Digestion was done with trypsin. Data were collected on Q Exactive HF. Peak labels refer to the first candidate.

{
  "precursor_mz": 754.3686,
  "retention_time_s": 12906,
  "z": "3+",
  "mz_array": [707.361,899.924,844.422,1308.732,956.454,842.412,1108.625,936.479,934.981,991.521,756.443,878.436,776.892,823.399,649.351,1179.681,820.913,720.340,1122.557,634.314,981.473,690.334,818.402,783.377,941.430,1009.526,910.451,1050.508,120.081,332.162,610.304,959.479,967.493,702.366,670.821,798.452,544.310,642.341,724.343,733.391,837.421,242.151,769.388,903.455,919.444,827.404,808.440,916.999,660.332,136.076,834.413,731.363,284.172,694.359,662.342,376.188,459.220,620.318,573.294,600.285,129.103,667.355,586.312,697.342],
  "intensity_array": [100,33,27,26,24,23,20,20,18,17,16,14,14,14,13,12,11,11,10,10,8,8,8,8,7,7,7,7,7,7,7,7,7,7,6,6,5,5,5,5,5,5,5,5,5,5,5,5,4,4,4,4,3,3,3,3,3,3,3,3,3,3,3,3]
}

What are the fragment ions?
376.188 y3 +NSR; 610.304 y5 +PH; 707.361 y6 +P; 844.422 y7 +H; 981.473 y8 +H; 670.821 y11++ +EET; 720.340 y12++ +V; 776.892 y13++ +L; 842.412 y14++ +M; 899.924 y15++ +D; 956.454 y16++ +L; 1050.508 b9; 690.334 y6-NH3; 827.404 y7-NH3; 332.162 b3-H2O; 903.455 b8-H2O; 120.081 F immonium

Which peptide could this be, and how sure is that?
TTFLDMLVEETHHPPHNSR
Confidence: 0.99
Also possible: nothing close